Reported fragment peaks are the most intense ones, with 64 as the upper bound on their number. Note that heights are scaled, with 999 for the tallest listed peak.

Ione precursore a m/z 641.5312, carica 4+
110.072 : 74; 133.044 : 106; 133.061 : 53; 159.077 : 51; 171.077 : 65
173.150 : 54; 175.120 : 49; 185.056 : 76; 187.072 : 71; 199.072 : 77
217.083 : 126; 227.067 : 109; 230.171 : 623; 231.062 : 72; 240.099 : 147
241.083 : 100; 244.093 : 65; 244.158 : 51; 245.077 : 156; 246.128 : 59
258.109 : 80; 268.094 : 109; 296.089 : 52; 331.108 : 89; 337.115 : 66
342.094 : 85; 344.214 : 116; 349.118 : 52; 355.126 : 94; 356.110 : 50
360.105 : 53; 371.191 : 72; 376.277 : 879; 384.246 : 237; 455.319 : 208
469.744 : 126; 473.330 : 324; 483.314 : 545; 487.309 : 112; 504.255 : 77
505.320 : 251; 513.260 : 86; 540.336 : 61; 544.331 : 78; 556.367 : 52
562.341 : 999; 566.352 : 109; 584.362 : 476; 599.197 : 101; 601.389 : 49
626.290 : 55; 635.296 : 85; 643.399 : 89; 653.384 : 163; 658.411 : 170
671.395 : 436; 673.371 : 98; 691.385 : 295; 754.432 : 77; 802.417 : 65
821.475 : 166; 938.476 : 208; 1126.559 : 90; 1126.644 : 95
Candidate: [TMT6plex]-PGVTSTS[Phospho]DSEDEDDQEGEK[TMT6plex] - 45%; else [TMT6plex]-PGVTSTSDS[Phospho]EDEDDQEGEK[TMT6plex] - 35%; else [TMT6plex]-PGVTST[Phospho]SDSEDEDDQEGEK[TMT6plex] - 5%
Source protein: PC4 and SFRS1-interacting protein (Psip1, Q99JF8) | Residues: 266-284 | Taxon: Mus musculus | Observed mass: 2562.096 Da
Identified fragments for the first candidate:
mz,ion
159.077,int EG-CO
187.072,int EG
199.072,int SE-H2O
217.083,int SE
227.067,int ED-H2O
230.171,intact tag
231.062,int DD
240.099,int QE-H2O
244.093,int DQ
244.158,y2-H2O++
245.077,int ED
258.109,int QE
342.094,int DED-H2O
360.105,int DED
376.277,y1
384.246,b2
455.319,a3
483.314,b3
487.309,y2-H2O
505.320,y2
544.331,y3-H2O
556.367,a4
562.341,y3
566.352,b4-H2O
584.362,b4
643.399,a5
653.384,b5-H2O
671.395,b5
673.371,y4-H2O
691.385,y4
754.432,b6-H2O
802.417,y5-NH3

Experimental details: The sample originates from Mus musculus. The sample: strain: C57BL/6J; material: pancreatic islets.